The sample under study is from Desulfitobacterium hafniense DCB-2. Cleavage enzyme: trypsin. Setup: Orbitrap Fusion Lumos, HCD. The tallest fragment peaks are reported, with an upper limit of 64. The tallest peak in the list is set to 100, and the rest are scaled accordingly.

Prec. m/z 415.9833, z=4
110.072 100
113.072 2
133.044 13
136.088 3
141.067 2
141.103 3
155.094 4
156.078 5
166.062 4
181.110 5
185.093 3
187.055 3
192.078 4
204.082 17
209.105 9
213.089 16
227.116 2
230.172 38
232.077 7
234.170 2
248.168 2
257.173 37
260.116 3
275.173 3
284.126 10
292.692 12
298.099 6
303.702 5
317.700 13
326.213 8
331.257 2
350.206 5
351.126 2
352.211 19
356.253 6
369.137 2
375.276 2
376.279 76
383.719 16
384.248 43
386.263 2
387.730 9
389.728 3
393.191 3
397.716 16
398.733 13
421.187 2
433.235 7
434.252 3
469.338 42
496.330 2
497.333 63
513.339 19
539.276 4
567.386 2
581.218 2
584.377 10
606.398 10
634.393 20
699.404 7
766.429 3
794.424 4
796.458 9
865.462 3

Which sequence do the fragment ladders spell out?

A neutral mass of 1659.904 Da follows from the precursor at m/z 415.9833 with charge 4+.

y ions in order from the C-terminus, measured from water plus a proton (19.018):
y1 376.279: +357.261 = K(+229.16)
y2 513.339: +137.060 = H
y3 584.377: +71.038 = A
y4 699.404: +115.027 = D
y5 796.458: +97.054 = P
From the final y ion to the whole peptide (MH+): 864.45 = a gap of unknown composition

b ladder (N-terminus first), start = proton (1.007):
b2 384.248: +383.241 = a gap that fits G + P, after taking off the terminal +229.16 (order open)
b3 497.333: +113.085 = L/I
b4 634.393: +137.060 = H
b5 794.424: +160.031 = C(+57.02)
b6 865.462: +71.038 = A

So far the sequence reads [383.241 Da]LHC(cam)APDAHK(tmt), with masses in place of the unread parts. Read L as L or I.

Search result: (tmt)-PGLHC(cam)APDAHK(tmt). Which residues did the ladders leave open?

- (tmt)-PG: calculated 383.237, observed 383.241
The whole peptide comes to 1659.892 Da, against 1659.904 measured.

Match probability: 99%
Peak annotations: y1 = 376.279 | y2 = 513.339 | y2^2 = 257.173 | y3 = 584.377 | y3^2 = 292.692 | y4 = 699.404 | y4^2 = 350.206 | y5 = 796.458 | y5^2 = 398.733 | y6^2 = 434.252 | b2 = 384.248 | b3 = 497.333 | b4 = 634.393 | b4^2 = 317.700 | b5 = 794.424 | b5^2 = 397.716 | b6 = 865.462 | b6^2 = 433.235 | b8^2 = 539.276 | y5-H2O^2 = 389.728 | a2 = 356.253 | a3 = 469.338 | a4 = 606.398 | a5 = 766.429 | internal AH-CO = 181.110 | internal PD-CO = 185.093 | internal C(cam)A-CO = 204.082 | internal AH = 209.105 | internal PD = 213.089 | internal C(cam)A = 232.077 | internal APD = 284.126 | internal HC(cam) = 298.099 | internal HC(cam)A = 369.137 | internal PDAH = 421.187 | imm H = 110.072 | imm C(cam) = 133.044 | intact tag = 230.172